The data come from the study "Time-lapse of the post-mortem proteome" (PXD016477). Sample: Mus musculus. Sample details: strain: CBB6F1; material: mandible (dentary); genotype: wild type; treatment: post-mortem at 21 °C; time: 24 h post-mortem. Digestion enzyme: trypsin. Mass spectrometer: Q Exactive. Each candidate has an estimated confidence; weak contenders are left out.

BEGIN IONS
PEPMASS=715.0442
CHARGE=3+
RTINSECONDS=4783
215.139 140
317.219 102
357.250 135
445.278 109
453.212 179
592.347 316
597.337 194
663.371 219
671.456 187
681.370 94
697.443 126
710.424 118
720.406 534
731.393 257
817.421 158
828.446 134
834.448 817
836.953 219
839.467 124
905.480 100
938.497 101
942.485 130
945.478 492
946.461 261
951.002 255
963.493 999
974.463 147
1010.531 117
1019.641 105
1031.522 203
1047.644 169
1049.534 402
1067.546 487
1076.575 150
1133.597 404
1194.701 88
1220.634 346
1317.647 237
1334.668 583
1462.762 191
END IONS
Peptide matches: {"ELGGNPLKNSGIENGAFQGLK": "99%"}
Mass error: +1.8 ppm | Explained intensity: 78% | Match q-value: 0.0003 | Source protein: Decorin (Dcn, P28654) | Species: Mus musculus | Stretches of unproven order: E1-L2, G3-N5, P6-L7, G15-A16, G19-K21
Annotation: {"a2": 215.139, "y3": 317.219, "y4": 445.278, "b5-H2O": 453.212, "y5": 592.347, "internal-PLKNSG": 597.337, "y7": 720.406, "y8-NH3": 817.421, "y16-NH3 2+": 828.446, "y8": 834.448, "y16 2+": 836.953, "b9-H2O": 905.480, "y9-H2O": 945.478, "y9-NH3": 946.461, "y19 2+": 951.002, "y9": 963.493, "b10": 1010.531, "b11-H2O": 1049.534, "b11": 1067.546, "y10": 1076.575, "y11": 1133.597, "y12": 1220.634, "y13-NH3": 1317.647, "y13": 1334.668, "y14": 1462.762}